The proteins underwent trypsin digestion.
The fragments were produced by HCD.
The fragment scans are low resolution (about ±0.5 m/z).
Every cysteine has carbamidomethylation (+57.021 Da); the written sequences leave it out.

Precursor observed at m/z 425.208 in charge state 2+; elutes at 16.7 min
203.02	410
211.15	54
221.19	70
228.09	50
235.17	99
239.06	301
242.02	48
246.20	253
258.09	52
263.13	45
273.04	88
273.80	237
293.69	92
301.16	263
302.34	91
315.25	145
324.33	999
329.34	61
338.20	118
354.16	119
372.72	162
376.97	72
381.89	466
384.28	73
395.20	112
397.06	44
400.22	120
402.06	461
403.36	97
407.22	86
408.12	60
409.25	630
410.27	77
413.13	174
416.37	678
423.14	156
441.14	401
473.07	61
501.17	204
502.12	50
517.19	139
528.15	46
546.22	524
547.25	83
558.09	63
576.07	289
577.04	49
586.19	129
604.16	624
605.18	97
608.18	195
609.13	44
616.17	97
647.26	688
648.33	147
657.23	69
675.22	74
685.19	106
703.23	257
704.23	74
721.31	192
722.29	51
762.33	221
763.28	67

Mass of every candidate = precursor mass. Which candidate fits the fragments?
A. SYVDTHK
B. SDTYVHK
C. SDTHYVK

SDTHYVK, listed as C. Ion types: b and y; matched: 3 for A, 8 for B and 14 for C.

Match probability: 99%
Identified fragments: y2 246.20; y3 409.25; y4 546.22; y4 2+ 273.80; y5 647.26; y5 2+ 324.33; y6 762.33; y6 2+ 381.89; b2 203.02; b4 441.14; b5 604.16; b6 703.23; y2-H2O 228.09; b4-H2O 423.14; b5-H2O 586.19; b6-H2O 685.19; a4 413.13; precursor-H2O 2+ 416.37; y3 iso1 410.27; y4 iso1 547.25; b5 iso1 605.18; y5 iso1 648.33; b6 iso1 704.23; y6 iso1 763.28